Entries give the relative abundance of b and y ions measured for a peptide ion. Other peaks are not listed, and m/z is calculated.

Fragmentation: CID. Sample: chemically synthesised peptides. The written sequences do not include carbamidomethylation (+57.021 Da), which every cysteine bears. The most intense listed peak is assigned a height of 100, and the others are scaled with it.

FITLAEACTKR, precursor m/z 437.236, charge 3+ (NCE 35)
pic 152.111 / 1 = y2++
pic 175.119 / 1 = y1
pic 261.160 / 9 = b2
pic 282.650 / 1 = y4++
pic 303.214 / 1 = y2
pic 318.168 / 2 = y5++
pic 362.207 / 2 = b3
pic 382.690 / 2 = y6++
pic 404.262 / 1 = y3
pic 418.208 / 12 = y7++
pic 474.750 / 6 = y8++
pic 525.274 / 100 = y9++
pic 546.329 / 2 = b5
pic 564.292 / 1 = y4
pic 568.294 / 1 = b10++
pic 581.816 / 4 = y10++
pic 635.329 / 1 = y5
pic 675.371 / 1 = b6
pic 746.408 / 1 = b7
pic 764.372 / 1 = y6
pic 835.409 / 1 = y7
pic 906.439 / 1 = b8
pic 1049.541 / 1 = y9

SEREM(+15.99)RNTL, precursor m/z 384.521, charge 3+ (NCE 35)
pic 132.102 / 4 = y1
pic 187.095 / 1 = b3++
pic 217.082 / 6 = b2
pic 233.150 / 2 = y2
pic 251.616 / 1 = b4++
pic 252.150 / 1 = y4++
pic 325.134 / 1 = b5++
pic 325.668 / 9 = y5++
pic 347.193 / 2 = y3
pic 373.183 / 38 = b3
pic 390.189 / 1 = y6++
pic 403.185 / 3 = b6++
pic 460.206 / 17 = b7++
pic 468.240 / 47 = y7++
pic 502.226 / 10 = b4
pic 503.294 / 3 = y4
pic 510.730 / 100 = b8++
pic 532.761 / 11 = y8++
pic 649.261 / 1 = b5
pic 650.329 / 1 = y5
pic 779.372 / 1 = y6

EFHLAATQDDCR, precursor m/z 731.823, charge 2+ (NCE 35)
pic 277.118 / 1 = b2
pic 335.150 / 39 = y2
pic 335.171 / 39 = b6++
pic 385.695 / 2 = b7++
pic 414.177 / 45 = b3
pic 433.177 / 1 = y7++
pic 450.177 / 11 = y3
pic 468.696 / 1 = y8++
pic 525.238 / 1 = y9++
pic 527.261 / 27 = b4
pic 565.203 / 17 = y4
pic 593.767 / 72 = y10++
pic 598.298 / 39 = b5
pic 644.767 / 1 = b11++
pic 667.301 / 29 = y11++
pic 669.336 / 27 = b6
pic 693.262 / 17 = y5
pic 770.383 / 6 = b7
pic 794.310 / 55 = y6
pic 865.347 / 74 = y7
pic 898.442 / 8 = b8
pic 936.384 / 100 = y8
pic 1013.469 / 8 = b9
pic 1049.468 / 50 = y9
pic 1128.496 / 27 = b10
pic 1186.527 / 3 = y10
pic 1288.526 / 4 = b11
pic 1333.595 / 1 = y11

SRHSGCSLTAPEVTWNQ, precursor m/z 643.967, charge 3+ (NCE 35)
pic 191.103 / 1 = b3++
pic 244.140 / 5 = b2
pic 261.119 / 11 = y2
pic 263.130 / 1 = b5++
pic 343.145 / 1 = b6++
pic 381.199 / 4 = b3
pic 386.661 / 2 = b7++
pic 443.203 / 10 = b8++
pic 447.199 / 8 = y3
pic 468.231 / 2 = b4
pic 493.727 / 20 = b9++
pic 525.253 / 2 = b5
pic 529.246 / 58 = b10++
pic 548.246 / 11 = y4
pic 577.772 / 8 = b11++
pic 642.294 / 1 = b12++
pic 685.283 / 2 = b6
pic 691.828 / 53 = b13++
pic 742.352 / 54 = b14++
pic 772.315 / 2 = b7
pic 776.357 / 11 = y6
pic 835.391 / 65 = b15++
pic 843.881 / 1 = y15++
pic 873.410 / 22 = y7
pic 885.400 / 4 = b8
pic 892.413 / 100 = b16++
pic 921.931 / 3 = y16++
pic 944.447 / 5 = y8
pic 986.447 / 2 = b9
pic 1045.495 / 4 = y9
pic 1057.484 / 5 = b10
pic 1154.537 / 1 = b11
pic 1158.579 / 1 = y10
pic 1245.611 / 1 = y11
pic 1382.648 / 1 = b13

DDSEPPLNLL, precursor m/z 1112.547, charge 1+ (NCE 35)
pic 359.229 / 1 = y3
pic 447.136 / 1 = b4
pic 472.313 / 1 = y4
pic 544.189 / 1 = b5
pic 569.366 / 2 = y5
pic 641.241 / 1 = b6
pic 666.419 / 100 = y6
pic 754.325 / 10 = b7
pic 795.461 / 3 = y7
pic 868.368 / 28 = b8
pic 882.493 / 2 = y8
pic 981.452 / 69 = b9
pic 997.520 / 1 = y9

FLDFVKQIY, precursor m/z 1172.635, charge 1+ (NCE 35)
pic 376.187 / 4 = b3
pic 423.224 / 1 = y3
pic 523.255 / 4 = b4
pic 551.319 / 11 = y4
pic 622.324 / 19 = b5
pic 650.387 / 3 = y5
pic 750.419 / 7 = b6
pic 797.456 / 4 = y6
pic 878.477 / 42 = b7
pic 912.483 / 2 = y7
pic 991.561 / 100 = b8
pic 1025.567 / 1 = y8

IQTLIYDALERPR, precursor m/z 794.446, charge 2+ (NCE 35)
pic 242.150 / 4 = b2
pic 272.172 / 12 = y2
pic 343.198 / 8 = b3
pic 371.222 / 7 = y6++
pic 428.273 / 18 = y3
pic 456.282 / 9 = b4
pic 510.267 / 3 = y8++
pic 557.315 / 7 = y4
pic 566.809 / 4 = y9++
pic 569.366 / 6 = b5
pic 623.351 / 7 = y10++
pic 658.864 / 8 = b11++
pic 670.399 / 5 = y5
pic 673.875 / 15 = y11++
pic 707.390 / 7 = b12++
pic 732.429 / 15 = b6
pic 741.437 / 100 = y6
pic 847.456 / 12 = b7
pic 856.464 / 4 = y7
pic 918.493 / 5 = b8
pic 1019.527 / 9 = y8
pic 1031.577 / 1 = b9
pic 1132.611 / 5 = y9
pic 1160.620 / 2 = b10
pic 1245.695 / 1 = y10
pic 1316.721 / 7 = b11
pic 1346.743 / 3 = y11
pic 1413.774 / 3 = b12

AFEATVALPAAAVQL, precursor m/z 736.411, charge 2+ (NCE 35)
pic 219.113 / 1 = b2
pic 260.160 / 2 = y2
pic 348.155 / 1 = b3
pic 359.229 / 1 = y3
pic 419.193 / 1 = b4
pic 430.266 / 2 = y4
pic 501.303 / 1 = y5
pic 520.240 / 2 = b5
pic 572.340 / 1 = y6
pic 619.309 / 9 = b6
pic 669.393 / 100 = y7
pic 690.346 / 13 = b7
pic 782.477 / 18 = y8
pic 803.430 / 60 = b8
pic 853.514 / 19 = y9
pic 900.483 / 1 = b9
pic 952.583 / 5 = y10
pic 971.520 / 2 = b10
pic 1042.557 / 3 = b11
pic 1053.630 / 2 = y11
pic 1113.594 / 3 = b12
pic 1124.667 / 1 = y12
pic 1212.662 / 7 = b13
pic 1253.710 / 1 = y13
pic 1340.721 / 1 = b14

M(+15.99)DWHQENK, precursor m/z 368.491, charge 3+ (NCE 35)
pic 131.081 / 2 = y2++
pic 147.113 / 10 = y1
pic 259.632 / 26 = y4++
pic 261.156 / 35 = y2
pic 263.070 / 13 = b2
pic 293.608 / 15 = b4++
pic 328.162 / 44 = y5++
pic 357.637 / 12 = b5++
pic 390.198 / 11 = y3
pic 421.201 / 100 = y6++
pic 422.158 / 25 = b6++
pic 449.149 / 2 = b3
pic 478.715 / 72 = y7++
pic 479.180 / 72 = b7++
pic 518.257 / 22 = y4
pic 586.208 / 5 = b4
pic 655.316 / 6 = y5
pic 714.266 / 1 = b5
pic 841.395 / 1 = y6
pic 843.309 / 1 = b6

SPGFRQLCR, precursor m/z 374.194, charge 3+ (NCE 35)
pic 168.078 / 1 = y2++
pic 175.119 / 1 = y1
pic 185.092 / 11 = b2
pic 242.114 / 2 = b3
pic 273.145 / 1 = b5++
pic 288.650 / 1 = y4++
pic 335.150 / 2 = y2
pic 337.174 / 1 = b6++
pic 366.700 / 3 = y5++
pic 389.182 / 1 = b4
pic 393.716 / 1 = b7++
pic 440.235 / 16 = y6++
pic 448.234 / 1 = y3
pic 468.745 / 100 = y7++
pic 473.732 / 1 = b8++
pic 517.272 / 17 = y8++
pic 545.283 / 1 = b5
pic 576.292 / 1 = y4
pic 673.342 / 1 = b6
pic 786.426 / 1 = b7

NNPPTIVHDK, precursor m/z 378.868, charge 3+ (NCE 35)
pic 131.574 / 1 = y2++
pic 147.113 / 3 = y1
pic 200.103 / 2 = y3++
pic 229.093 / 100 = b2
pic 249.637 / 8 = y4++
pic 262.140 / 4 = y2
pic 306.179 / 3 = y5++
pic 326.146 / 3 = b3
pic 356.703 / 2 = y6++
pic 399.199 / 9 = y3
pic 423.199 / 1 = b4
pic 437.233 / 1 = b8++
pic 494.746 / 5 = b9++
pic 498.267 / 11 = y4
pic 524.246 / 3 = b5
pic 611.351 / 1 = y5
pic 637.330 / 3 = b6
pic 712.399 / 1 = y6
pic 736.399 / 1 = b7
pic 809.452 / 2 = y7

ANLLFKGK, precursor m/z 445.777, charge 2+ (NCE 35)
pic 147.113 / 5 = y1
pic 186.087 / 29 = b2
pic 204.134 / 8 = y2
pic 240.152 / 2 = y4++
pic 299.171 / 54 = b3
pic 332.229 / 7 = y3
pic 344.213 / 2 = b6++
pic 353.237 / 11 = y6++
pic 410.258 / 19 = y7++
pic 412.255 / 22 = b4
pic 479.298 / 100 = y4
pic 559.324 / 4 = b5
pic 592.382 / 54 = y5
pic 687.419 / 5 = b6
pic 705.466 / 29 = y6
pic 744.440 / 6 = b7
pic 819.509 / 1 = y7